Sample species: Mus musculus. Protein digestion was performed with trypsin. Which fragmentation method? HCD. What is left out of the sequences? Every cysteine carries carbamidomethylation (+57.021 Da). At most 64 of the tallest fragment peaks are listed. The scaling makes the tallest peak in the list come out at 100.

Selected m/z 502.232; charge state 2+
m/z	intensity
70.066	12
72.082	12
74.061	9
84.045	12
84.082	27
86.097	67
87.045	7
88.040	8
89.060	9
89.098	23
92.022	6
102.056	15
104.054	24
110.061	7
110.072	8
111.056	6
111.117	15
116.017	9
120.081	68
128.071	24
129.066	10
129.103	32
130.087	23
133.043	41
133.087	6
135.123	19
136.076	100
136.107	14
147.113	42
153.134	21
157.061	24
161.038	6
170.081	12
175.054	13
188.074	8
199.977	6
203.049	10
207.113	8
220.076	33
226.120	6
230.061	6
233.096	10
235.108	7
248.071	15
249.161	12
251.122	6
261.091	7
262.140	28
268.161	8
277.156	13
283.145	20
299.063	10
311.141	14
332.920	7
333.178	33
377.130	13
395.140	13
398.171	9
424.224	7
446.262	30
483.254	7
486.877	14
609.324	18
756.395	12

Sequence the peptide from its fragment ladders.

The precursor has m/z 502.232 and charge 2+, which gives a neutral mass of 1002.449 Da.

For the y series, read from the C-terminus and start from water plus a proton (19.018):
y1 147.113: +128.095 = K
y2 262.140: +115.027 = D
y3 333.178: +71.038 = A
y4 446.262: +113.084 = L/I
y5 609.324: +163.062 = Y
y6 756.395: +147.071 = F
Subtracting the last y ion from MH+: 247.06 = a gap consistent with C(+57.02) + S

b-ion series, N-terminus onward, starting at 1.007 (a proton):
b2 248.071: +247.064 = a gap consistent with C(+57.02) + S
b3 395.140: +147.069 = F

The steps fix <gap 247.064>FYLADK, where a mass stands for residues that they leave open. Leu and Ile weigh the same, so both are written L.

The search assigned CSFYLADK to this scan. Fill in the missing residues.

247.064 = C[+57.0215]S (calculated 247.063)
Total: 1002.448 Da calculated, 1002.449 Da from the precursor.

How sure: near certain, 99%
Fragment matches: immonium K-NH3 at 84.082 | immonium L/I at 86.097 | immonium D at 88.040 | immonium F at 120.081 | y1-H2O at 129.103 | y1-NH3 at 130.087 | a1 at 133.043 | immonium Y at 136.076 | y1 at 147.113 | internal-SF-CO at 207.113 | a2 at 220.076 | b2-H2O at 230.061 | internal-SF at 235.108 | b2 at 248.071 | internal-YL-CO at 249.161 | y2 at 262.140 | internal-YL at 277.156 | internal-FY-CO at 283.145 | internal-FY at 311.141 | y3 at 333.178 | b3-H2O at 377.130 | b3 at 395.140 | internal-SFY at 398.171 | internal-FYL at 424.224 | y4 at 446.262 | y5 at 609.324 | y6 at 756.395